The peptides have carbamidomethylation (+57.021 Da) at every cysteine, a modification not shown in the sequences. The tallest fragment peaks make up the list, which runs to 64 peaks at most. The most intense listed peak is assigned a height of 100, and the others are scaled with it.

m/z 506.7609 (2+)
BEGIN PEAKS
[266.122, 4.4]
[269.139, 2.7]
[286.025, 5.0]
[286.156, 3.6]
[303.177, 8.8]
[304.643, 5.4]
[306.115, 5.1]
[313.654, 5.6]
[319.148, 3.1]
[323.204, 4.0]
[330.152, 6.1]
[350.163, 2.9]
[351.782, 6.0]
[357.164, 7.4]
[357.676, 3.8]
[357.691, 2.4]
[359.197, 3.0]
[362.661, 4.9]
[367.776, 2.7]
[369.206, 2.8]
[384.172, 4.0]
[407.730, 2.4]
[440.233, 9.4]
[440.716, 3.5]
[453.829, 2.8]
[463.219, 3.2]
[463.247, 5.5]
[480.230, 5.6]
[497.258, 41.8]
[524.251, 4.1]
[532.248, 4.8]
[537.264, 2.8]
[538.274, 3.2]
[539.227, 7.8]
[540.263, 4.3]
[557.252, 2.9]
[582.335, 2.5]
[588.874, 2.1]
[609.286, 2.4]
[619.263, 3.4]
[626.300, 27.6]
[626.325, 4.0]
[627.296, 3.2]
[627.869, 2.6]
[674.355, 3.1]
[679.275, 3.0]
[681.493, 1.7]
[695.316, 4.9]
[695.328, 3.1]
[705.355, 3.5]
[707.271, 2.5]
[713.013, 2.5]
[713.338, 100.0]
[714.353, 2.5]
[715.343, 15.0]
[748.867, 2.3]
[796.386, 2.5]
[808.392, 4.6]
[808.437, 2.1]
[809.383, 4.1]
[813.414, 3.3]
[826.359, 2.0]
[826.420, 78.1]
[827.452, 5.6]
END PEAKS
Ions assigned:
  303.177 y2 +QR
  440.233 y3 +H
  497.258 y4 +G
  626.300 y5 +E
  313.654 y5++
  713.338 y6 +S
  826.420 y7 +L
  463.247 y8++ +V
  480.230 y4-NH3
  695.316 y6-H2O
  809.383 y7-NH3
  266.122 internal-HQ
First choice: SVLSEGHQR (confident, 99%)
Modified residues: none
Error: -2.5 ppm
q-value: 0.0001
From protein: Probable cytosolic iron-sulfur protein assembly protein CIAO1 (CIAO1, O76071)
Position in protein: 54-62
Precursor neutral mass: 1011.507 Da

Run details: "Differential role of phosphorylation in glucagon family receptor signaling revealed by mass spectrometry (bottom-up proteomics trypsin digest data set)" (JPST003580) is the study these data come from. The sample was taken from Homo sapiens. Experimental condition: strain: FreeStyle 293-F; material: cells; treatment: GIP (1-42); dose: 1 µM; time: 10 min. Proteolysis was carried out with trypsin.